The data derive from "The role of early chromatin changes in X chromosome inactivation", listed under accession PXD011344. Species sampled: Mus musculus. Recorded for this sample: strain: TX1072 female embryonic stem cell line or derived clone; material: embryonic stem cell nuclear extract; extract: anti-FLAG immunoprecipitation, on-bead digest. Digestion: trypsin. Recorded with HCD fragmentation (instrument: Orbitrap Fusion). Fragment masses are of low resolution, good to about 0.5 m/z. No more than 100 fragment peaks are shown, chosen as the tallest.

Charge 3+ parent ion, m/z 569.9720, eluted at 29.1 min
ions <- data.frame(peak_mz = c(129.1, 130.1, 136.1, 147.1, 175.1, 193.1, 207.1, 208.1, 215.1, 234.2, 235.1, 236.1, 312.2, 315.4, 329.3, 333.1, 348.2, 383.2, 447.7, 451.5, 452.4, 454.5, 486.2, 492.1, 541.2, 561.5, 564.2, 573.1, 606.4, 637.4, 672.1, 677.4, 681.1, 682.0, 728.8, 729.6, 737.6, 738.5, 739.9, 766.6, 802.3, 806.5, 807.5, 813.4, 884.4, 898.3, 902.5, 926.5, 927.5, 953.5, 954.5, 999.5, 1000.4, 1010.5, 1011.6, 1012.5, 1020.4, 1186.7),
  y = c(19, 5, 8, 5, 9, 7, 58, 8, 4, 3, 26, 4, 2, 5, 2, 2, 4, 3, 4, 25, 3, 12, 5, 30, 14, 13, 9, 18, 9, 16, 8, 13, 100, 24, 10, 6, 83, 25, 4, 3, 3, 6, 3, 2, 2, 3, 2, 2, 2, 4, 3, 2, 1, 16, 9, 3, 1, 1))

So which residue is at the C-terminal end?
The residue is arginine (R).

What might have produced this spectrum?
SFLSEKDSLLQRER (very high, 99%)

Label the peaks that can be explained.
{"175.1": "y1 +R", "451.5": "y7^2", "573.1": "y9^2 +KD", "637.4": "y10^2 +E", "681.1": "y11^2 +S", "454.5": "y11^3", "737.6": "y12^2 +L", "492.1": "y12^3", "541.2": "y13^3 +F", "235.1": "b2 +SF", "348.2": "b3 +L", "447.7": "b8^2", "884.4": "y7-17", "999.5": "y8-17", "207.1": "a2", "728.8": "y12-18^2 or y12-17^2", "1000.4": "y8-17 iso1"}

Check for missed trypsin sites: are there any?
The number of missed sites is 2: after K6 and R12.